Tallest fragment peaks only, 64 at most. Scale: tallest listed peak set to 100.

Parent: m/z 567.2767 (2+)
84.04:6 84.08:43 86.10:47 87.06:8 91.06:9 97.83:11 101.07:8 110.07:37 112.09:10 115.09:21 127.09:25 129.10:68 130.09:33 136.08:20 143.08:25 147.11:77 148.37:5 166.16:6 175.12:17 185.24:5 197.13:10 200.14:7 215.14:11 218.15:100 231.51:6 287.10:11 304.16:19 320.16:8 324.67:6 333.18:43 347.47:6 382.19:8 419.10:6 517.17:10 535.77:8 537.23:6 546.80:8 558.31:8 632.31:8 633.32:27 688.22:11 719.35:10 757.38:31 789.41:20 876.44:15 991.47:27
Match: AADSGVTLDER (0.99)
Monoisotopic mass: 1132.5360 Da
Error: +2.5 ppm
Bond coverage: 6 of 10
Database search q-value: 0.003
Species: Pseudomonas aeruginosa
Observed mass: 1132.539 Da
Residues the ladder does not order: G5-V6, T7-D9
Fragment assignments:
86.10 → imm L/I
633.32 → y5
991.47 → y9
143.08 → b2
115.09 → a2
789.41 → y7
304.16 → y2
175.12 → y1
876.44 → y8
112.09 → imm R-NH3
84.04 → imm E-H2O

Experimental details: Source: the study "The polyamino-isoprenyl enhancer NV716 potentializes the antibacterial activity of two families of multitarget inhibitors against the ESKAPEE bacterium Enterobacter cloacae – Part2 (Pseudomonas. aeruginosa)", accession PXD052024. Taxon: Pseudomonas aeruginosa BWHPSA046. Recorded for this sample: strain: PAO1; material: total cell lysate; extract: streptavidin enrichment of desthiobiotin-clicked proteins. Protein digestion was performed with trypsin. These spectra were measured on Q Exactive Plus. Charge deconvolution was applied to those fragments whose charge was readable.